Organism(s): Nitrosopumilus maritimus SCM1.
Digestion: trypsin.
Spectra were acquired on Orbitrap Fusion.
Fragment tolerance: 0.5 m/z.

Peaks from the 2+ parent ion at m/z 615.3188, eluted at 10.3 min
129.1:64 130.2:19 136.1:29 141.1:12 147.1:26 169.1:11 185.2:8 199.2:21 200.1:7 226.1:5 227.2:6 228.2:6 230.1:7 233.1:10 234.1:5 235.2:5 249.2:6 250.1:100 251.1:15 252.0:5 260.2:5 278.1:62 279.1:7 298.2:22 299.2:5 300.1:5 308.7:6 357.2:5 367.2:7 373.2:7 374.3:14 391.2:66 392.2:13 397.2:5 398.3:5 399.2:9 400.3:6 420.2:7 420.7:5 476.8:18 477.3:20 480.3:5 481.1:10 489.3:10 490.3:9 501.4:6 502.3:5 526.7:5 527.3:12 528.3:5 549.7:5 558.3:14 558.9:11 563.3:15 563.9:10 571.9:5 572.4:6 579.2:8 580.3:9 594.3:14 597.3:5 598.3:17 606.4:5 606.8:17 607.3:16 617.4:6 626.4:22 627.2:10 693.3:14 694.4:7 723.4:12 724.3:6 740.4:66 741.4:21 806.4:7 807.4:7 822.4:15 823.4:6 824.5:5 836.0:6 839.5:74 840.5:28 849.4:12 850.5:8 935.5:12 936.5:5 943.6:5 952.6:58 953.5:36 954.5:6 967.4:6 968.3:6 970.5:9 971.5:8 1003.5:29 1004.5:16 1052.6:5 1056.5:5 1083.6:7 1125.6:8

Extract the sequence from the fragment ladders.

The 2+ precursor at m/z 615.3188 corresponds to a neutral mass of 1228.623 Da.

Beginning at water plus a proton (19.018), read the y ions from the C-terminus:
y1 147.1: +128.1 = K/Q
y3 374.3: +227.2 = maybe A + R, or K/Q + V, or L/I + N; order not shown
y4 489.3: +115.0 = D
y5 626.4: +137.1 = H
y6 740.4: +114.0 = N
y7 839.5: +99.1 = V
y8 952.6: +113.1 = L/I
From the final y ion to the whole peptide (MH+): 277.0 = maybe N + Y; order not shown

b fragments, read from the N-terminus, starting with one proton (1.007):
b2 278.1: +277.1 = maybe N + Y; order not shown
b3 391.2: +113.1 = L/I
b4 490.3: +99.1 = V
b? 970.5: +480.2 = an open gap
b? 1083.6: +113.1 = L/I
Gap between the last b ion and the whole peptide (MH+, less water): 128.0 = K/Q

Between the cleavages of b 970.5 and y 374.3, by the precursor mass: 114.2 = N

From these steps alone: {277.1}LVNHDNL(K/Q). L = Leu or Ile.

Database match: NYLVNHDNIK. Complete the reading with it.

277.1 Da is NY, whose residues add up to 277.106.
Its calculated mass is 1228.620 Da, and the precursor gives 1228.623.

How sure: 99%
Annotated peaks: {"y1-H2O": 129.1, "Imm-Y": 136.1, "y1": 147.1, "a2": 250.1, "b2": 278.1, "y3-NH3": 357.2, "b3-H2O": 373.2, "y3": 374.3, "b3": 391.2, "b3 M+1": 392.2, "y8++ or b8-H2O++": 476.8, "y4": 489.3, "b4": 490.3, "y9++": 558.3, "prec-H2O++": 606.4, "y5": 626.4, "y5 M+1": 627.2, "b6-H2O or y6-NH3": 723.4, "y6": 740.4, "y7-NH3": 822.4, "y7-NH3 M+1": 823.4, "y7": 839.5, "y7 M+1": 840.5, "y8-NH3": 935.5, "y8-NH3 M+1": 936.5, "y8": 952.6, "y8 M+1": 953.5, "b8": 970.5, "b9": 1083.6}